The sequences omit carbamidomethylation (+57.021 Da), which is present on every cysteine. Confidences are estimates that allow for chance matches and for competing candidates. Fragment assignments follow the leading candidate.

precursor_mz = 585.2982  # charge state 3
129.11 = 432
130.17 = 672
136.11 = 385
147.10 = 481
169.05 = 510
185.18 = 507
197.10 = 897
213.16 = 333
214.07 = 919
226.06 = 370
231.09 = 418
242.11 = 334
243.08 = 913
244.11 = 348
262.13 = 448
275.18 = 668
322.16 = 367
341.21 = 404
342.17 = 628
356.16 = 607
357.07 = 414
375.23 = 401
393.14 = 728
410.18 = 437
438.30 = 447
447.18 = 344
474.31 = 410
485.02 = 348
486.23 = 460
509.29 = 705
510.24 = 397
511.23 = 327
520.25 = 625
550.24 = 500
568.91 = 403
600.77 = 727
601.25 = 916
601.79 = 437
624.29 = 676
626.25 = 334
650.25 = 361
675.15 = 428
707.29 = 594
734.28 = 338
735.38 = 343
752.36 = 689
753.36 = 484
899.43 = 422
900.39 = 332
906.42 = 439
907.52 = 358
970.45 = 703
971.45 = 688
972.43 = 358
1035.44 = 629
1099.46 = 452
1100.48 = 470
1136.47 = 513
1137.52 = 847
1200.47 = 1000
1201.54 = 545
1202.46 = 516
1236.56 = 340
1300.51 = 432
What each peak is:
y1 147.10
y2 275.18
y3 438.30
y4 509.29
y5 624.29
y6 752.36
y7 899.43
y8 970.45
y8²⁺ 486.23
y9 1099.46
y9²⁺ 550.24
y10 1200.47
y10²⁺ 601.25
y11²⁺ 650.25
y12²⁺ 707.29
b2 214.07
b3 342.17
b7²⁺ 393.14
y1-H2O 129.11
imm(Y) 136.11
y10+i 1201.54
First choice: VNQLVTEAM[+15.9949]QDAYKK (high, 99%)
Chemical formula: C75H124N20O26S; Matched intensity: 39%; Bond coverage: 13 of 14; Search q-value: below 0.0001; From protein: Nucleoid-associated protein Tery_4027 (Tery_4027, Q10XH9); Residues: 100-114; Species: Trichodesmium erythraeum

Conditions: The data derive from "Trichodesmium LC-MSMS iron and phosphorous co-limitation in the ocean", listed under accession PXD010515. The sample originates from Trichodesmium erythraeum IMS101. Experimental condition: strain: IMS101. Proteins were subjected to digestion with trypsin. Spectra from Orbitrap Fusion. MS2 resolution: low (0.5 m/z tolerance).